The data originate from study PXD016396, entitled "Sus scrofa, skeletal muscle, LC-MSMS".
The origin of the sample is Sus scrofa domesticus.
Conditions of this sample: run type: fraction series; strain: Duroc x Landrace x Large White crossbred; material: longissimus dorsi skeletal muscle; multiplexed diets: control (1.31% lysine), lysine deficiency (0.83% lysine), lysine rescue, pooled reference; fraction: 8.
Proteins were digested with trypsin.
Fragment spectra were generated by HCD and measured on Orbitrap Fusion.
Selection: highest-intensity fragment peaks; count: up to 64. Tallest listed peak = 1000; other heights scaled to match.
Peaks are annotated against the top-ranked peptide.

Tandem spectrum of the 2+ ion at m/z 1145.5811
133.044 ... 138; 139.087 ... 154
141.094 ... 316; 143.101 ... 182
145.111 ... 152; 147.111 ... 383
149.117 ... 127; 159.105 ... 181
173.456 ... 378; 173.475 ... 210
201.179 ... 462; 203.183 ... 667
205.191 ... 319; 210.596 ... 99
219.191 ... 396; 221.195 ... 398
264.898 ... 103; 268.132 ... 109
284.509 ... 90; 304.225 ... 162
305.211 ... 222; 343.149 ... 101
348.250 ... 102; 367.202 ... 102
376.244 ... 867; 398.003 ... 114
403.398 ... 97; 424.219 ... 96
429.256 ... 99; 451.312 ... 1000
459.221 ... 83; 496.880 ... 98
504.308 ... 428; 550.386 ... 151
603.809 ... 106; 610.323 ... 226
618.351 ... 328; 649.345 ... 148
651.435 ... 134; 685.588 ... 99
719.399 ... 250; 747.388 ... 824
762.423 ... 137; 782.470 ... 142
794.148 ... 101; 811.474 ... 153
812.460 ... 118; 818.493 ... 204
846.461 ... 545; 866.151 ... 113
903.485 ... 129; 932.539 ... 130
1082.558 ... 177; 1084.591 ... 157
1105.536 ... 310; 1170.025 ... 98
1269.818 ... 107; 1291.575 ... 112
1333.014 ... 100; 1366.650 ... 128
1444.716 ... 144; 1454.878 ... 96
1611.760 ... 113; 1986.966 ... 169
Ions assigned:
  451.312 y1 +K(+304.21)
  550.386 y2 +V
  651.435 y3 +T
  811.474 y4 +C(+57.02)
  1084.591 y6 +C(+57.02)I
  1444.716 y10
  376.244 b1 +(+304.21)-A
  504.308 b2 +Q
  618.351 b3 +N
  747.388 b4 +E
  846.461 b5 +V
  903.485 b6 +G
  1105.536 b8 +SD
  348.250 a1
  719.399 a4
  133.044 immonium C(cam)
  305.211 tag ion
Proposed peptides:
1) (+304.21)-AQNEVGSDTC(+57.02)IC(+57.02)TVK(+304.21) (0.99)
Formula: C80[13C]14H160N26[15N]2O33S2
Mass error: -3.4 ppm
Share of listed intensity explained: 41%
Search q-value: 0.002
Precursor neutral mass: 2289.148 Da
Residues whose order the peaks leave open: S7-D8, C10-I11